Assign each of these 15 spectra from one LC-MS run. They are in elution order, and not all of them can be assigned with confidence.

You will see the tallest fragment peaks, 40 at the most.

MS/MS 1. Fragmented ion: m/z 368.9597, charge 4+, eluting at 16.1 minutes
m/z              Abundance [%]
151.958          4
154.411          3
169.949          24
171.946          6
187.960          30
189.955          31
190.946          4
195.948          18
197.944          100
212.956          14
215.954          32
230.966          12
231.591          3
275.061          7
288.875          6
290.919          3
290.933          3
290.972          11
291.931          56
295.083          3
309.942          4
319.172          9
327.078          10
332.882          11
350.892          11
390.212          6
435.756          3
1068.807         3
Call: KTKEQIAAAAAASGR
Probability: 60%
Peak annotations: 319.172 [y3] | 390.212 [y4] | 435.756 [b8^2+]

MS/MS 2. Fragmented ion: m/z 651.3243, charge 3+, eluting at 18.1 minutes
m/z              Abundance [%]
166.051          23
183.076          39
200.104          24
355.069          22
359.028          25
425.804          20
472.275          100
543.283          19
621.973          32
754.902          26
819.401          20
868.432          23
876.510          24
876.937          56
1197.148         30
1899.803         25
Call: AQDESNTSDKYIKPVEK
Probability: 90%
Peak annotations: 472.275 [y4] | 876.937 [y15^2+] | 183.076 [b2-NH3] | 754.902 [y13^2+] | 876.510 [y7] | 200.104 [b2] | 868.432 [y15-NH3^2+]

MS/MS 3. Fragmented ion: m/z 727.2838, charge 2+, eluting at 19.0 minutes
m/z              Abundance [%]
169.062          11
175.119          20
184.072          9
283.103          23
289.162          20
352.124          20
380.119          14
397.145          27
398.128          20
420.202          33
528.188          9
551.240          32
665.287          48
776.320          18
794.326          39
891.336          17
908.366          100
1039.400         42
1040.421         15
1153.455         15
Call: EGNNMNENMMNR
Probability: 99%
Peak annotations: 908.366 [y7] | 665.287 [y5] | 1039.400 [y8] | 794.326 [y6] | 420.202 [y3] | 551.240 [y4] | 397.145 [b4-H2O] | 283.103 [b3-H2O] | 398.128 [b4-NH3] | 289.162 [y2] | 175.119 [y1] | 776.320 [y6-H2O] | 891.336 [y7-NH3] | 1153.455 [y9] | 169.062 [b2-H2O] | 528.188 [b5-H2O]

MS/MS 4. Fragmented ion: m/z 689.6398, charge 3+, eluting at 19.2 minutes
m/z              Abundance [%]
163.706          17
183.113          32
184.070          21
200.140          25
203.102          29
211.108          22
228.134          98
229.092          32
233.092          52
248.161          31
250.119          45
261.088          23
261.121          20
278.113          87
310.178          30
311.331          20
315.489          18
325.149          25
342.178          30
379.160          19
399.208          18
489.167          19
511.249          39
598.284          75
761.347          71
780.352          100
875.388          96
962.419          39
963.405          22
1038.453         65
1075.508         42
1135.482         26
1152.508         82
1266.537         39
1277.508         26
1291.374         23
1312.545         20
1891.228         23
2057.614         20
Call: YNTEPYSHLNNNNEETK
Probability: 90%
Peak annotations: 780.352 [y13^2+] | 278.113 [b2] | 250.119 [a2] | 1075.508 [y9] | 962.419 [y8] | 248.161 [y2] | 261.088 [b2-NH3] | 379.160 [b3]
Further peaks fit a co-eluting peptide: INNYNYSSNYK/2 at m/z 690.31, with 228.134 [b2] | 310.178 [y2] | 342.178 [b3] | 511.249 [y4] | 598.284 [y5] | 761.347 [y6] | 875.388 [y7] | 1038.453 [y8] | 1266.537 [y10]

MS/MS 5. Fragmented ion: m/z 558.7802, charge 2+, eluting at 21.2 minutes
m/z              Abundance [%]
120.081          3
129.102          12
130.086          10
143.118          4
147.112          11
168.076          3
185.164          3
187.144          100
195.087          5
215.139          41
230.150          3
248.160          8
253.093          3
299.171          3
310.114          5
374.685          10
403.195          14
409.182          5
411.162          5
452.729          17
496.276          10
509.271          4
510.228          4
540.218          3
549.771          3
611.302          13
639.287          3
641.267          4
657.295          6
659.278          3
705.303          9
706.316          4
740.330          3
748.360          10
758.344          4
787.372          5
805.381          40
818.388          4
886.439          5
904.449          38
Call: QGLLGENEEK
Probability: 90%
Peak annotations: 129.102 [y1-H2O] | 147.112 [y1] | 130.086 [y1-NH3] | 705.303 [y6] | 818.388 [y7] | 168.076 [b2-H2O] | 299.171 [b3] | 549.771 [precursor-H2O^2+]

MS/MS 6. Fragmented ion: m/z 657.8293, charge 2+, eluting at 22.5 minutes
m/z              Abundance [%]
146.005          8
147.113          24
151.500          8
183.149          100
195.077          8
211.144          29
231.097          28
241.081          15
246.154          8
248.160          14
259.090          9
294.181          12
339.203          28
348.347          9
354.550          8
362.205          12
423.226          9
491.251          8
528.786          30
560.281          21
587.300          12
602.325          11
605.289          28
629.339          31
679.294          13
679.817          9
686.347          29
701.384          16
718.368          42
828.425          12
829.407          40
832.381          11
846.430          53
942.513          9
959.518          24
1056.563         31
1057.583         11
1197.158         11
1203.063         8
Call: EEPIQINENTK
Probability: 99%
Peak annotations: 183.149 [int PI-CO] | 846.430 [y7] | 718.368 [y6] | 829.407 [y7-NH3] | 1056.563 [y9] | 528.786 [y9^2+] | 211.144 [int PI] | 339.203 [int PIQ] | 605.289 [y5] | 231.097 [a2] | 147.113 [y1] | 959.518 [y8] | 241.081 [b2-H2O] | 248.160 [y2] | 828.425 [y7-H2O] | 362.205 [y3] | 259.090 [b2] | 491.251 [y4]

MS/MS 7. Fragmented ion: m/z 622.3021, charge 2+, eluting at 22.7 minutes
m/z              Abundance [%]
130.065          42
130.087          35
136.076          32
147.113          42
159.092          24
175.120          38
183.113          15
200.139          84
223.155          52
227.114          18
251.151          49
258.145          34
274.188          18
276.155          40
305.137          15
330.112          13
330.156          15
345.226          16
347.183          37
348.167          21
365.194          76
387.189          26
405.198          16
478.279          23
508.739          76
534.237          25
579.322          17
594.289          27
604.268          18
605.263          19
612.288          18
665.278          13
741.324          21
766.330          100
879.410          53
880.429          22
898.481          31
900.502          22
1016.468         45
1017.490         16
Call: NIHITMEEEK
Probability: 99%
Peak annotations: 766.330 [y6] | 200.139 [a2] | 508.739 [y8^2+] | 365.194 [b3] | 879.410 [y7] | 223.155 [int IH-CO] | 251.151 [int IH] | 1016.468 [y8] | 147.113 [y1] | 276.155 [y2] | 347.183 [b3-H2O] | 130.087 [y1-NH3] | 258.145 [y2-H2O] | 387.189 [y3-H2O] | 534.237 [y4] | 478.279 [b4] | 348.167 [b3-NH3] | 579.322 [b5] | 405.198 [y3] | 665.278 [y5]

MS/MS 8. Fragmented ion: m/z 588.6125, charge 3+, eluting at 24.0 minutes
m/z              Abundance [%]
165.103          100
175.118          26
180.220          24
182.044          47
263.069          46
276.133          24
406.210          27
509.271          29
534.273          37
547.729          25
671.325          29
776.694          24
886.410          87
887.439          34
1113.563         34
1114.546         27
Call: FQDM[Oxidation]LNISQHQC[Carbamidomethyl]VK
Probability: 90%
Peak annotations: 886.410 [y7] | 534.273 [y4] | 1113.563 [y9] | 671.325 [y5] | 406.210 [y3] | 276.133 [b2]

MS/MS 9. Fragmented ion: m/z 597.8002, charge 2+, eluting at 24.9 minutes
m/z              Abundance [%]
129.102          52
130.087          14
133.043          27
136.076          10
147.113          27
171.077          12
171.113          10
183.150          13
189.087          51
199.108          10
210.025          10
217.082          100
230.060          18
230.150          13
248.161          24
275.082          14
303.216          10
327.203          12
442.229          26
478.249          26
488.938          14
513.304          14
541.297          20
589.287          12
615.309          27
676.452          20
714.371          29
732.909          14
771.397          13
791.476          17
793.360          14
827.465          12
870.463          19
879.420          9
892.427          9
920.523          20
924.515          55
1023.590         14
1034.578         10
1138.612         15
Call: C[Carbamidomethyl]NEDFLLRK
Probability: 99%
Peak annotations: 129.102 [y1-H2O] | 133.043 [a1] | 147.113 [y1] | 676.452 [y5] | 920.523 [y7] | 791.476 [y6] | 275.082 [b2] | 130.087 [y1-NH3] | 589.287 [precursor-NH3^2+] | 1034.578 [y8] | 303.216 [y2]
Further peaks fit a co-eluting peptide: SEIPTKDVPIVHTETK/3 at m/z 598.66, with 217.082 [b2] | 248.161 [y2] | 478.249 [y4] | 615.309 [y5] | 827.465 [y7] | 870.463 [b8] | 924.515 [y8] | 1023.590 [y9] | 1138.612 [y10]

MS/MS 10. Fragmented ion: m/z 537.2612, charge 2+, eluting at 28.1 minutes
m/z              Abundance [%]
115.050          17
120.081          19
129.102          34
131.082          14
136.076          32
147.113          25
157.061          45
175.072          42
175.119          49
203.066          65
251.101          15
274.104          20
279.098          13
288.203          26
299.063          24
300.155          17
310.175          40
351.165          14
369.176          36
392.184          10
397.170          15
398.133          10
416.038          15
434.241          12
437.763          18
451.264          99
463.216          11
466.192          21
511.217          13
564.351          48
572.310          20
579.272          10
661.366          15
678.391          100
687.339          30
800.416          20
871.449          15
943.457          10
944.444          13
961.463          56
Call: SDALDYVYK
Probability: 99%
Peak annotations: 203.066 [b2] | 175.072 [a2] | 310.175 [y2] | 369.176 [b4-H2O] | 129.102 [y1-H2O] | 136.076 [immonium Y] | 687.339 [y5] | 147.113 [y1] | 572.310 [y4] | 800.416 [y6] | 274.104 [b3] | 300.155 [int DAL] | 871.449 [y7] | 463.216 [int ALDY] | 392.184 [int LDY]

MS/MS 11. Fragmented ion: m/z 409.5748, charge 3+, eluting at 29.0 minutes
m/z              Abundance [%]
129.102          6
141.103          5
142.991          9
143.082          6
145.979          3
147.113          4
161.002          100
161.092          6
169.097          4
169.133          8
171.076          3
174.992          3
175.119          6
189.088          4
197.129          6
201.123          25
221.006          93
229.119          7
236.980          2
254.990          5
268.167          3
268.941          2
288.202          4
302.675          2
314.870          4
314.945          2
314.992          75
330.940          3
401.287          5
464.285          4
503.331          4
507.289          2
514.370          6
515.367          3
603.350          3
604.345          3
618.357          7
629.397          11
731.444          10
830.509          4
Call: DIAPVIDVTRK
Probability: 90%
Peak annotations: 201.123 [a2] | 731.444 [y6] | 618.357 [y5] | 229.119 [b2] | 129.102 [y1-H2O] | 147.113 [y1] | 464.285 [y8^2+] | 830.509 [y7] | 503.331 [y4]

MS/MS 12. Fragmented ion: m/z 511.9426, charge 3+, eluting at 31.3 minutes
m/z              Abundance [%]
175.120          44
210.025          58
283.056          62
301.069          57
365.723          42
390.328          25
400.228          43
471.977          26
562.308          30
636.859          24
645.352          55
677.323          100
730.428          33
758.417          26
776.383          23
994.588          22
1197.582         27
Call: FNIRNIVDTSAQR
Probability: 90%
Peak annotations: 677.323 [y6] | 645.352 [b5] | 175.120 [y1] | 758.417 [b6] | 636.859 [y11^2+] | 776.383 [y7]

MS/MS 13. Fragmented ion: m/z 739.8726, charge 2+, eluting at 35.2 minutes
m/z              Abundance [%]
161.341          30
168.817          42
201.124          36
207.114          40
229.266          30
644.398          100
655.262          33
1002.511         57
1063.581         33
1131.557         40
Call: ISFENEDPSSLLK
Probability: 90%
Peak annotations: 644.398 [y6] | 1002.511 [y9] | 1131.557 [y10] | 201.124 [b2]

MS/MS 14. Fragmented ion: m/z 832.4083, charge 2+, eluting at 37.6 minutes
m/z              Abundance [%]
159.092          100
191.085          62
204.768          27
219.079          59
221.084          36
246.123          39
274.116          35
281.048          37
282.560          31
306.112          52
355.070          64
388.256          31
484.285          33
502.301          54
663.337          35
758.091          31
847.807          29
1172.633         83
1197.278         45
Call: SMSWNTDNLINQIK
Probability: 90%
Peak annotations: 159.092 [immonium W] | 1172.633 [y10] | 191.085 [a2] | 219.079 [b2] | 502.301 [y4] | 306.112 [b3] | 484.285 [y4-H2O] | 388.256 [y3]

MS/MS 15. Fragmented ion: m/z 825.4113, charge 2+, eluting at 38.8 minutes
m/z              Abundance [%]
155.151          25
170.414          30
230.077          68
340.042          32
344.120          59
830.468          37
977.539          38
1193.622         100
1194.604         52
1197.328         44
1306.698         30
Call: NDNIDTFNTVDLLR
Probability: 90%
Peak annotations: 1193.622 [y10] | 230.077 [b2] | 344.120 [b3] | 977.539 [y8] | 830.468 [y7] | 1306.698 [y11]

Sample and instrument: Sample conditions: organism: Plasmodium falciparum. Proteolysis: trypsin. Fragmentation used: HCD.